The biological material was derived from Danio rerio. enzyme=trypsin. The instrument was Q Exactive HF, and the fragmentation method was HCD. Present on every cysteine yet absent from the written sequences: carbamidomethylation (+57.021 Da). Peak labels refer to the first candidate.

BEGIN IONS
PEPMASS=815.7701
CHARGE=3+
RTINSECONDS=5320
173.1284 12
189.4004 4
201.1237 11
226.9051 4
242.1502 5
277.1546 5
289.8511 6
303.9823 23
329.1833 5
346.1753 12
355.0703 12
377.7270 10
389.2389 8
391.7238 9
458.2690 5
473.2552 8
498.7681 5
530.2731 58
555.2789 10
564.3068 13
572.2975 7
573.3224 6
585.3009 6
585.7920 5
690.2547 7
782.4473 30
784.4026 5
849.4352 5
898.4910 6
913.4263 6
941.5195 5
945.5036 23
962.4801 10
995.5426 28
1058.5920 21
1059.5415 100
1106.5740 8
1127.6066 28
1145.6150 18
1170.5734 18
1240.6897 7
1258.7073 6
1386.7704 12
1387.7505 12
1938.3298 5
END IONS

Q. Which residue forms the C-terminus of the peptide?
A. It is lysine (K).

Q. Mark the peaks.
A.
389.24 → y3 +LEK
962.48 → y8
1059.54 → y9 +P
530.27 → y9²⁺
458.27 → b4
572.30 → b5 +N
782.45 → b7 +PI
391.72 → b7²⁺
945.50 → b8 +Y
473.26 → b8²⁺
1058.59 → b9 +I
1145.62 → b10 +S
573.32 → b10²⁺
1258.71 → b11 +I
1386.77 → b12 +Q
898.49 → y8-CH4SO
995.54 → y9-CH4SO
1170.57 → y10-NH3
585.30 → y10-H2O²⁺
585.79 → y10-NH3²⁺
555.28 → b5-NH3
1127.61 → b10-H2O
564.31 → b10-H2O²⁺
1240.69 → b11-H2O
173.13 → internal IS-CO
201.12 → internal IS
242.15 → internal IQ
277.15 → internal IY
329.18 → internal SIQ

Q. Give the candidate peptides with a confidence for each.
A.
1. KTDLNPIYISIQPPSM[+15.9949]EILEK (confidence 99%)

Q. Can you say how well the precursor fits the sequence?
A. Calculation gives m/z 815.7697, hence an error of +0.5 ppm.

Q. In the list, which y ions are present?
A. y3, y8 and y9.

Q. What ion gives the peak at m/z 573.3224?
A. m/z 573.3224 is due to b10²⁺, that is, the first 10 residues (KTDLNPIYIS), charge 2+.

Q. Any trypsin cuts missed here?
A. n = 1; after K1.